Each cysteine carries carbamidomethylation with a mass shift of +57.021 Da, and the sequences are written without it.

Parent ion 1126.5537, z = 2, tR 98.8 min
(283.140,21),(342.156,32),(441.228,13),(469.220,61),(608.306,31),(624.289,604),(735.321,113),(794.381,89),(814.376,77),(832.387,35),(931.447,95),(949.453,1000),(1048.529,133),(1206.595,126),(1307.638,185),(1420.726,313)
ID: FDTGSGPAVLTSAVPVEPGQWH
Est. probability: 90%
Other contenders: none close
Mods: none
Calculated mass: 2251.0909 Da
Cleavages seen: 7 of 21
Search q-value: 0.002
Protein: Agrin (AGRN, O00468)
Residues: 1434-1455
Observed mass: 2251.093 Da
Cleavage: one end was not made by the enzyme
Stretches of unproven order: F1-V9, S12-A13, P15-E17, P18-Q20, W21-H22
Explained peaks:
283.14  internal PGQ
342.16  y2
469.22  internal PGQW
608.31  internal PVEPGQ
624.29  y5
735.32  y6-H2O
814.38  b9-H2O
832.39  b9
931.45  y8-H2O
949.45  y8
1048.53  y9
1206.60  y11
1307.64  y12
1420.73  y13

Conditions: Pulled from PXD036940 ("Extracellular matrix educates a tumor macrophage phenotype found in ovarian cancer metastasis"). Species of origin: Homo sapiens. Digestion protease: trypsin. Which instrument? Q Exactive.